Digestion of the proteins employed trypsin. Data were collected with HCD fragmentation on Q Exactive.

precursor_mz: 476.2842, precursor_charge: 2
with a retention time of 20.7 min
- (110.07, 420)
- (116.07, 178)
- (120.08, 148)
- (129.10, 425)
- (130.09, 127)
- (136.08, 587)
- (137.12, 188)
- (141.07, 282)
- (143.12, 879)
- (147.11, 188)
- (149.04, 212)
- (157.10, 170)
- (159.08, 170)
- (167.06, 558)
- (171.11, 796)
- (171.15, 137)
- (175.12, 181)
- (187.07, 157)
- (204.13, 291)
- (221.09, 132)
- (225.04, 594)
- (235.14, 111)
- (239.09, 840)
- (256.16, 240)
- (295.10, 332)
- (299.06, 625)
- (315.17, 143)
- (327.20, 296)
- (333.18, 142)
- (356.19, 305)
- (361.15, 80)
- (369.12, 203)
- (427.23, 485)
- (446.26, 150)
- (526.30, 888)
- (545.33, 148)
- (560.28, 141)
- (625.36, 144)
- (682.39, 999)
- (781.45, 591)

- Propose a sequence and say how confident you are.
  AVVGVVAGGGR[+10.0083] (secure, 99%)

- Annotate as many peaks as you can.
  143.12 -> a2, 171.11 -> b2, 256.16 -> internal VVG, 327.20 -> b4, 356.19 -> y4, 427.23 -> y5, 526.30 -> y6, 625.36 -> y7, 682.39 -> y8, 781.45 -> y9

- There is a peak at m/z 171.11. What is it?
  Ion: b2. m/z: 171.11. Corresponds to the first 2 residues (AV), charge 1+.

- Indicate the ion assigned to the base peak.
  At m/z 682.39: y8, corresponding to the last 8 residues (GVVAGGGR), charge 1+.